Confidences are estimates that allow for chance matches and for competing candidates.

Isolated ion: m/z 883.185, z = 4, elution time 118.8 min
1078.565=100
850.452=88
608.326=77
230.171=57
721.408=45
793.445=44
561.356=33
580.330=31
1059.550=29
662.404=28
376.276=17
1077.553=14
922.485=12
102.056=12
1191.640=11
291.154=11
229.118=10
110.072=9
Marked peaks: 102.056 (imm(E)), 110.072 (imm(H)), 229.118 (internal-LD), 230.171 (tag ion), 376.276 (y1), 561.356 (y3), 580.330 (a3), 608.326 (b3), 662.404 (y4), 721.408 (b4), 793.445 (y5), 850.452 (b5), 922.485 (y6), 1059.550 (y7), 1078.565 (b7), 1191.640 (b8)
Possible peptides:
#1 [+229.1629]-YNTIELDLMEDGTNYQDLLHEMTGQK[+229.1629] | 90%
Modified residues: a TMT 6/10/11-plex tag on the N-terminus and a TMT 6/10/11-plex tag on K26
From protein: thioredoxin-disulfide reductase (NADPH) (txnrd3, A0A8M1PCD1)
Position in protein: 51-76

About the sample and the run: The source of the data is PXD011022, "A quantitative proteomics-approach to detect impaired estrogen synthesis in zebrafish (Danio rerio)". The sample is from Danio rerio. The sample: material: testis; time: 21 days exposure. The protease used was trypsin. Spectrometer: Q Exactive.